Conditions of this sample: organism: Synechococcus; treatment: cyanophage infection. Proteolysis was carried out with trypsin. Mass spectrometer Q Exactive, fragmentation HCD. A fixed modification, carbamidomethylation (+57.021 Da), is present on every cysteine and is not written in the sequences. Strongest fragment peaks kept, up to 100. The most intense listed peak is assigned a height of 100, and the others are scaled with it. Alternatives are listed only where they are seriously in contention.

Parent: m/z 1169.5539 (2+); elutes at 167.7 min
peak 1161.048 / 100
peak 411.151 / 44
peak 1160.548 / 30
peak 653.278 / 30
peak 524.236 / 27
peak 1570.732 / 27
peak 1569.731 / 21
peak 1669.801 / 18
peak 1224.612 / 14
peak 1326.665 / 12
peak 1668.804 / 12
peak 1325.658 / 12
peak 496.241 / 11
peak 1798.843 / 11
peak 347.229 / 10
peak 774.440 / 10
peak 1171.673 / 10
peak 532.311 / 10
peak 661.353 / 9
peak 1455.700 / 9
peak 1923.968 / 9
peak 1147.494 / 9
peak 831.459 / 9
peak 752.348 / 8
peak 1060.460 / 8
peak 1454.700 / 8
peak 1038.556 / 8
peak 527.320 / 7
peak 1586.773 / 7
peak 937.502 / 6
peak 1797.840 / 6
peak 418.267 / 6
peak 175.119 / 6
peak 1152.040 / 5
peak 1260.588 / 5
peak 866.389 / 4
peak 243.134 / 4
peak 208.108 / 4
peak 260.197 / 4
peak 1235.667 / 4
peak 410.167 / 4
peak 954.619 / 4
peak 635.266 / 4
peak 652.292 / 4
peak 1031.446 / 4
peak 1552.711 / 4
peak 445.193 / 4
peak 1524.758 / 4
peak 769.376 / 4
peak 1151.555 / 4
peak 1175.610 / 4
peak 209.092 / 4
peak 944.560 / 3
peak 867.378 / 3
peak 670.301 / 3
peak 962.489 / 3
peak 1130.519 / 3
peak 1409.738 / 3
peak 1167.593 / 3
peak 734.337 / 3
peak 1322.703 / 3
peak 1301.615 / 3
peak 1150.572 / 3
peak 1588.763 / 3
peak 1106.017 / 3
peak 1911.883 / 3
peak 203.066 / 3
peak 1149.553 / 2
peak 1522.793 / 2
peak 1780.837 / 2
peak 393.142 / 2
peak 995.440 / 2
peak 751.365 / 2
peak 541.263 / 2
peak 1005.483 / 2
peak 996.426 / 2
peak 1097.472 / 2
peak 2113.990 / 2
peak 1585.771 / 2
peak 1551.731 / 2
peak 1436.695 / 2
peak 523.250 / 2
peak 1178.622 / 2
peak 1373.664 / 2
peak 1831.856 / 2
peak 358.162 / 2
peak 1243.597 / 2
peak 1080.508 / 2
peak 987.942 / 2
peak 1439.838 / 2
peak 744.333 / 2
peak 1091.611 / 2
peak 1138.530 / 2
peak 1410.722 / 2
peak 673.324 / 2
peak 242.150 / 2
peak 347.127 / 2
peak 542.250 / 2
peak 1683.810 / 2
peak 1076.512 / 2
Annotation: 260.197 (y2 +LK), 347.229 (y3 +S), 418.267 (y4 +A), 532.311 (y5 +N), 661.353 (y6 +E), 774.440 (y7 +L), 937.502 (y8 +Y), 1038.556 (y9 +T), 1167.593 (y10 +E), 1224.612 (y11 +G), 1325.658 (y12 +T), 1454.700 (y13 +E), 1569.731 (y14 +D), 1668.804 (y15 +V), 1797.840 (y16 +E), 541.263 (b5), 670.301 (b6 +E), 769.376 (b7 +V), 1150.572 (y10-NH3), 1436.695 (y13-H2O), 1551.731 (y14-H2O), 1552.711 (y14-NH3), 208.108 (b2-H2O), 209.092 (b2-NH3), 410.167 (b4-H2O), 411.151 (b4-NH3), 523.250 (b5-H2O), 524.236 (b5-NH3), 652.292 (b6-H2O), 653.278 (b6-NH3), 751.365 (b7-H2O), 752.348 (b7-NH3), 866.389 (b8-H2O), 867.378 (b8-NH3), 995.440 (b9-H2O), 996.426 (b9-NH3), 1097.472 (b10-NH3), 1160.548 (parent-H2O++), 1161.048 (parent-NH3++), 203.066 (internal-SD), 243.134 (internal-LE), 358.162 (internal-DLE), 445.193 (internal-SDLE), 542.250 (internal-PSDLE), 1326.665 (y12 isotope), 1455.700 (y13 isotope), 1570.732 (y14 isotope), 1669.801 (y15 isotope), 1798.843 (y16 isotope)
Call: QPSDLEVDETGETYLENASLK, confident, 99%
Molecular formula: C99H156N24O41 | Matched intensity: 74% | Cleavages seen: 15 of 20